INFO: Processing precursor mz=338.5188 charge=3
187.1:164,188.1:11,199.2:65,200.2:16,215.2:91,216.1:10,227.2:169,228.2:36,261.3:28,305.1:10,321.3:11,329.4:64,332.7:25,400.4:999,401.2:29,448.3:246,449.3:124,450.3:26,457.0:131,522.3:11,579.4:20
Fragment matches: 400.4 y6++ | 457.0 y7++ | 215.2 b2+ | 187.1 a2+ | 332.7 precursor-H2O+++
Proposed sequence: TLYDAFKR
Match probability: 99%
Competing matches: nothing close
Modified residues: none
Explained intensity: 62%
Bond coverage: 2 of 7
Neutral mass: 1012.535 Da
Stretches of unproven order: Y3-R8

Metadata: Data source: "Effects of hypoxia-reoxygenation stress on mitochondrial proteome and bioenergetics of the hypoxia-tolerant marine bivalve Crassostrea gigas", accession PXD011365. Sample source (organism): Magallana gigas. Recorded for this sample: material: gill mitochondria; extract: phosphoprotein-enriched mitochondrial proteins. enzyme=trypsin. Fragments were measured at unit resolution, so match them within 0.5 m/z.